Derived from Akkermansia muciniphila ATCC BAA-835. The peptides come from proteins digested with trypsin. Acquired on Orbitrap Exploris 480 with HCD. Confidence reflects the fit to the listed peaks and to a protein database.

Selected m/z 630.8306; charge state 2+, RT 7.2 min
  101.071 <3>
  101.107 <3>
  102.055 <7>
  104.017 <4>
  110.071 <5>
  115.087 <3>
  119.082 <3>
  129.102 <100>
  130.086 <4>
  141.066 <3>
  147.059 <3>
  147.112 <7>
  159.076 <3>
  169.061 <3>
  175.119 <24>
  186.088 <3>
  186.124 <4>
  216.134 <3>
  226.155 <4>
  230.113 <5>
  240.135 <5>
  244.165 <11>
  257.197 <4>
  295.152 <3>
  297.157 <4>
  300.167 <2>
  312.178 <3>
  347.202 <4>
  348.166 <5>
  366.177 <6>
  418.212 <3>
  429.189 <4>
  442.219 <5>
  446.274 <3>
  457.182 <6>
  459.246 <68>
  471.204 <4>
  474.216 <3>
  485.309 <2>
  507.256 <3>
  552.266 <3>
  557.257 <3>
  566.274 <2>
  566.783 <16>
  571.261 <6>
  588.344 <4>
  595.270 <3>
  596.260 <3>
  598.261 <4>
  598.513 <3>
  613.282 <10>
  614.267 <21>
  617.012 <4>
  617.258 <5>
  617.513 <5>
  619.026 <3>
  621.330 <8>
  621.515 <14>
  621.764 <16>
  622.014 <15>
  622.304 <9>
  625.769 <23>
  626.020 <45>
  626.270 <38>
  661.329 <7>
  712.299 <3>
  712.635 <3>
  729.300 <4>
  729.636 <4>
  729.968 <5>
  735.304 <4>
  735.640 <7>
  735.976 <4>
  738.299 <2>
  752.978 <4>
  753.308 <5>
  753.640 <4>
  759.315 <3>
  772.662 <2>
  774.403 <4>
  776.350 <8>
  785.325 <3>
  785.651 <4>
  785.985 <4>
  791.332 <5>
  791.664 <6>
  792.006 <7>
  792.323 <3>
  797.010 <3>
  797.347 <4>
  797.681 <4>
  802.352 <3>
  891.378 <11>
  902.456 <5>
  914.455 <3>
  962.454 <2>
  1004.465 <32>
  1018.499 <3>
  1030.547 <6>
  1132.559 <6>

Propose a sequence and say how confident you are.
KKLDDAQDATR
Est. probability: 99%

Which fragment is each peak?
101.071: immonium Q; 101.107: a1; 175.119: y1; 257.197: b2; 347.202: y3; 485.309: b4; 566.783: y10++; 661.329: y6; 776.350: y7; 891.378: y8; 914.455: b8; 1004.465: y9; 1132.559: y10

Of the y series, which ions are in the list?
y1, y3, y6, y7, y8, y9 and y10.

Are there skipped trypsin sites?
Cleavage was missed after K1 and K2, for a total of 2.